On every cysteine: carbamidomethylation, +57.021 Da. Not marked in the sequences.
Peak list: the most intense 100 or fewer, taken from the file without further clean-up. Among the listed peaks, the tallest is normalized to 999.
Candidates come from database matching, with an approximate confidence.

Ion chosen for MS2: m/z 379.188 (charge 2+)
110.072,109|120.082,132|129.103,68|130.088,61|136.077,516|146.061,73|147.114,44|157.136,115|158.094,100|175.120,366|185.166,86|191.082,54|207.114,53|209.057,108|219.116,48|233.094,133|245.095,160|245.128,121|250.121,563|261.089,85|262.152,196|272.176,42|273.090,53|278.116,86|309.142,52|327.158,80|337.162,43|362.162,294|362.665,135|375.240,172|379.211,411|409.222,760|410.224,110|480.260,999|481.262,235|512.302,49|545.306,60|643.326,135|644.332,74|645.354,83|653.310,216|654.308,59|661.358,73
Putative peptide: GGYAAYR
Probability: 0.95
Close rivals: n/a
Molecular formula: C34H48N10O10
Explained intensity: 53%
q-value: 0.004
Precursor neutral mass: 756.361 Da
Peptide ends: one end was not made by the enzyme
Order taken from the database: A5-Y6
Assigned peaks:
ion	m/z
imm Y	136.077
y(1)-NH3	158.094
y(1)	175.120
a(3)	250.121
b(3)	278.116
y(3)	409.222
y(3) isotope	410.224
y(4)	480.260
y(4) isotope	481.262
y(5)	643.326
y(5) isotope	644.332

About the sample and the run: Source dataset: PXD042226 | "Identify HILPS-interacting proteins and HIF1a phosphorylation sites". Species sampled: Homo sapiens. The sample: material: RNA pull-down eluate; treatment: bait: biotinylated sense HILPS RNA. The digestion used trypsin. Instrument = Q Exactive; fragmentation = HCD.